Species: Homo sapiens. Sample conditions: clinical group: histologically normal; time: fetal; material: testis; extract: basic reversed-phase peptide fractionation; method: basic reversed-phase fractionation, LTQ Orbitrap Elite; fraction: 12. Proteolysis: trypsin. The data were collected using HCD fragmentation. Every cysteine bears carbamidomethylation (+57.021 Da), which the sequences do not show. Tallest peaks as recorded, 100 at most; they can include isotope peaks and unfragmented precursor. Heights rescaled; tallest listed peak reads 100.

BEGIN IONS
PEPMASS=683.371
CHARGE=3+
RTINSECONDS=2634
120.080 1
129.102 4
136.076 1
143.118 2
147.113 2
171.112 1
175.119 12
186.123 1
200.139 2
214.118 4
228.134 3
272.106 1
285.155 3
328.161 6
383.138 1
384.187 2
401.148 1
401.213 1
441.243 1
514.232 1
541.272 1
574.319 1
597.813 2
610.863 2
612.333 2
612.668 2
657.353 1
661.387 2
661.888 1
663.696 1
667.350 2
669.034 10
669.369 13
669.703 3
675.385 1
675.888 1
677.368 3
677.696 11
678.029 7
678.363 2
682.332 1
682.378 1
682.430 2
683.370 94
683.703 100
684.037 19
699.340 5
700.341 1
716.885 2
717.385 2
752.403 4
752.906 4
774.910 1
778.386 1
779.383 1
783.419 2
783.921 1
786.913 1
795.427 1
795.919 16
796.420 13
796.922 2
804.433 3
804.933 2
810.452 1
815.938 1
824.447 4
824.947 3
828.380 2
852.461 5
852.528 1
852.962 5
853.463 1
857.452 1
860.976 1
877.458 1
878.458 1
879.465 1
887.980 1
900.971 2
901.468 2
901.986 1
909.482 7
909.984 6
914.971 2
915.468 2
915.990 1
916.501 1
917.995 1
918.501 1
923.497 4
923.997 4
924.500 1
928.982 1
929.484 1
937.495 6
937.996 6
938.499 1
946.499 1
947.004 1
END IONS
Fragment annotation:
internal-AV-28	143.12
internal-AV	171.11
y1	175.12
a2	186.12
internal-LN-28	200.14
b2	214.12
internal-LN	228.13
b3	328.16
y3-17	384.19
y3	401.21
b4	441.24
y9^2	541.27
y15^3	574.32
y10^2	597.81
b11^2	610.86
y16^3	612.33
y16^3 13C	612.67
y11-17^2	667.35
b12^2	675.39
b12^2 13C	675.89
p-18^3	677.37
p-17^3	677.70
p-17^3 13C	678.03
p-17^3 13C2	678.36
p^3	683.37
p^3 13C	683.70
p^3 13C2	684.04
y6	699.34
y6 13C	700.34
y12-17^2	716.89
y12-17^2 13C	717.39
y13-17^2	752.40
y13-17^2 13C	752.91
y14-18^2	795.43
y14-17^2	795.92
y14-17^2 13C	796.42
y14-17^2 13C2	796.92
y14^2	804.43
y14^2 13C	804.93
b15-17^2	815.94
b15^2	824.45
b15^2 13C	824.95
y7	828.38
y15-17^2	852.46
y15-17^2 13C	852.96
y15-17^2 13C2	853.46
y15^2	860.98
y16-17^2	909.48
y16-17^2 13C	909.98
y16^2	918.00
y16^2 13C	918.50
b17-17^2	928.98
b17-17^2 13C	929.48
b17^2	937.50
b17^2 13C	938.00
b17^2 13C2	938.50
Assignment: [+43.0058]-GLNISAVRLPREPSNPER (prob. 99%)
Matched intensity: 82%
Bond coverage: 9 of 17
Source protein: Eukaryotic translation initiation factor 4B (EIF4B, P23588)